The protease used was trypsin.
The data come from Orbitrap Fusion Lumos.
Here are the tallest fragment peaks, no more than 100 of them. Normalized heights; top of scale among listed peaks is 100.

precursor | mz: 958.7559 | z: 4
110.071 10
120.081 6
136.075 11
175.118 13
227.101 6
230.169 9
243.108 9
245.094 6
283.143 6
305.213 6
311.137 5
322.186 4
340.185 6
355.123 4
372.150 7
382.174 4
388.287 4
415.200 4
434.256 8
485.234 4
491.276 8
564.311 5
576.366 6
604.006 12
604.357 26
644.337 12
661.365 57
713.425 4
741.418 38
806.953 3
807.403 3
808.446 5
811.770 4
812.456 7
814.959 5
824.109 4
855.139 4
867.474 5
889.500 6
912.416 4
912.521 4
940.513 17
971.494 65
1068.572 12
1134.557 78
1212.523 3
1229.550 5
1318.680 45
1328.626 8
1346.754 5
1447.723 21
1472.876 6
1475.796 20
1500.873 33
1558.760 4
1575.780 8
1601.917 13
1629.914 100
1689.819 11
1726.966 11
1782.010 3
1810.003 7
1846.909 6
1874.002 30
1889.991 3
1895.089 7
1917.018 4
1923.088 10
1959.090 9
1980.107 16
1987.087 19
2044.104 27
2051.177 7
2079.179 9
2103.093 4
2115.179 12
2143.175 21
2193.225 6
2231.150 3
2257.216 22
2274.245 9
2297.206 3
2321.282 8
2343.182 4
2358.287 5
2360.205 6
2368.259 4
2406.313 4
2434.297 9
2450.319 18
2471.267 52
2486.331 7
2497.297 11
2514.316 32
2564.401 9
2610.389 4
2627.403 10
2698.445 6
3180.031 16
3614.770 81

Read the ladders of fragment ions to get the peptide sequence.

Precursor neutral mass is 3830.994 Da (m/z 958.7559, charge state 4+).

In the y series, reading runs from the C-terminus and begins at water plus a proton (19.018):
y1 175.118: +156.100 = R
y2 322.186: +147.068 = F
y4 564.311: +242.125 = maybe E + L/I; order not shown
y5 661.365: +97.054 = P
y7 971.494: +310.129 = maybe F + Y; order not shown
y8 1134.557: +163.063 = Y
y10 1318.680: +184.123 = maybe A + L/I; order not shown
y11 1447.723: +129.043 = E
y12 1575.780: +128.057 = Q
y13 1689.819: +114.039 = N
Step from the last y ion to MH+: 2142.18 = a gap, not read here

The b-ion series, read from the N-terminus, with a start of 1.007 (one proton):
b1 434.256: +433.249 = E with the terminal +304.21
b2 491.276: +57.020 = G
b3 604.357: +113.081 = L/I
b4 741.418: +137.061 = H
b5 812.456: +71.038 = A
b6 940.513: +128.057 = Q
b7 1068.572: +128.059 = Q
b8 1500.873: +432.301 = K(+304.21)
b9 1629.914: +129.041 = E
b10 1726.966: +97.052 = P
b11 1874.002: +147.036 = M(+15.99)
b12 1987.087: +113.085 = L/I
b13 2044.104: +57.017 = G
b14 2143.175: +99.071 = V
b15 2257.216: +114.041 = N
b17 2514.316: +257.100 = maybe A + W, or E + Q; order not shown
b18 2627.403: +113.087 = L/I
b19 2698.445: +71.042 = A

What the steps support is (+304.21)-EGLHAQQK(+304.21)EPM(+15.99)LGVNQELAY<gap 310.129>P<gap 242.125>FR; they leave the rest open. I and L are not distinguished.

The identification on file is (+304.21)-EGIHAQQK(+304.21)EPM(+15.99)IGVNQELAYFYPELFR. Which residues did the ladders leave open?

The gap of 310.129 is FY, calculated 310.132.
The gap of 242.125 is EL, calculated 242.127.
Total: 3830.995 Da calculated, 3830.994 Da from the precursor.

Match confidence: 99%
Labelled peaks:
1629.914,b9
1134.557,y8
971.494,y7
661.365,y5
1318.680,y10
741.418,b4
1500.873,b8
2514.316,b17
1874.002,b11
2044.104,b13
604.357,b3
2257.216,b15
2143.175,b14
1447.723,y11
1987.087,b12
2450.319,b17-CH4SO
940.513,b6
1980.107,b13-CH4SO
175.118,y1
1601.917,a9
2115.179,a14
644.337,y5-NH3
1068.572,b7
1726.966,b10
2497.297,b17-NH3
1689.819,y13
136.075,Y immonium
2627.403,b18
1923.088,b12-CH4SO
110.071,H immonium
2079.179,b14-CH4SO
243.108,NQ internal
1959.090,a12
434.256,b1
1575.780,y12
491.276,b2
2321.282,b16-CH4SO
812.456,b5
1810.003,b11-CH4SO
372.150,NQE internal
2486.331,a17
576.366,a3
305.213,cleaved tag
283.143,YF-CO internal
227.101,EP internal
245.094,PM(+15.99) internal
340.185,PEL internal
1472.876,a8
120.081,F immonium
2193.225,b15-CH4SO
2698.445,b19
311.137,YF internal
564.311,y4
1558.760,y12-NH3
382.174,AYF internal
2368.259,b16-NH3
713.425,a4
912.521,a6
2610.389,b18-NH3
415.200,PM(+15.99)IG internal
322.186,y2
485.234,NQEL internal
807.403,y6-NH3
806.953,b9-NH3++